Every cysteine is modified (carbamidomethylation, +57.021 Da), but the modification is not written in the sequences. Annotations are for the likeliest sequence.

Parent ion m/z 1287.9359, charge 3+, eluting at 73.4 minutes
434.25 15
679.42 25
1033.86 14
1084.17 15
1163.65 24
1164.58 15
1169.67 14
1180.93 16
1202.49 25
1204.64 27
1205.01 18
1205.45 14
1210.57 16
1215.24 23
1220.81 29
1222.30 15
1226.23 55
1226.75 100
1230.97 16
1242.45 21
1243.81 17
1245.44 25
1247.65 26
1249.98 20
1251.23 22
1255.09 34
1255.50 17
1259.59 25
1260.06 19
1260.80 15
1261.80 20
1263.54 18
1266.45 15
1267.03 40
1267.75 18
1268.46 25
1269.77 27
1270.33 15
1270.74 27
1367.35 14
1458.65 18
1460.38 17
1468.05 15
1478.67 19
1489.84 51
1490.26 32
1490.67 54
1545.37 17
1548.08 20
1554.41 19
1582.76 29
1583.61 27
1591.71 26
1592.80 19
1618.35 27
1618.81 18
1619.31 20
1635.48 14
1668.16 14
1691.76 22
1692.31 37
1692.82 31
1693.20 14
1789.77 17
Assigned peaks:
  1245.44 y10
  1490.67 y12 +NM
  1489.84 y24^2
  1618.35 y26^2 +EQ
  1691.76 y27^2 +F
  1789.77 y29^2 +PV
  1226.23 y30^3 +P
  1243.81 b21^2
  1545.37 b26^2
Match: EGPPVFEQPEMTYEKLM(ox)EYGNMLVMEQENVKR
P(correct): 45%
Close rivals: EGPPVFEQPEM(ox)TYEKLMEYGNMLVMEQENVKR, 15%; EGPPVFEQPEMTYEKLMEYGNMLVM(ox)EQENVKR, 15%; EGPPVFEQPEMTYEKLMEYGNM(ox)LVMEQENVKR, 10%
Neutral mass: 3860.786 Da

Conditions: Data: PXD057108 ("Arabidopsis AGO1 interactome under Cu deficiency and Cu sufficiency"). The biological material was derived from Arabidopsis thaliana. Sample details: strain: Col-0; material: seedlings; time: 12 days growth; extract: Strep-Tactin affinity purification of TST-AGO1 complexes. The protease used was trypsin. Tandem mass spectra were obtained on Orbitrap Fusion by means of CID fragmentation. MS2 resolution: low (0.5 m/z tolerance).